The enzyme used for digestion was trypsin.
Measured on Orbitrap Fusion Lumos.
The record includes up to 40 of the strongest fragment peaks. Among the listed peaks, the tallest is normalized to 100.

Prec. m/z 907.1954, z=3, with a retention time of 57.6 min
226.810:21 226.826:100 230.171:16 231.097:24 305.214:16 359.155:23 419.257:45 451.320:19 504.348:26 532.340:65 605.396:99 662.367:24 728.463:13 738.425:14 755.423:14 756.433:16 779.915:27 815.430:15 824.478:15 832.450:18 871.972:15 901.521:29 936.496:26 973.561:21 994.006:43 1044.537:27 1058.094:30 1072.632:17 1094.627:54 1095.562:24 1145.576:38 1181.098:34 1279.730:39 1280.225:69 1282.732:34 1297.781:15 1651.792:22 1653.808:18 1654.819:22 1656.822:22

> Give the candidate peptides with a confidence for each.
* [TMTpro]-NIPVGSTVHNVEMK[TMTpro]PGK[TMTpro] (99%)

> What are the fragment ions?
- 305.214: intact tag
- 419.257: b1
- 451.320: y1
- 504.348: a2
- 532.340: b2
- 605.396: y3
- 662.367: b10^2
- 728.463: b4
- 824.478: y9^2
- 901.521: precursor-NH3^3
- 973.561: b7
- 1058.094: b14^2
- 1072.632: b8
- 1094.627: y15^2
- 1297.781: y6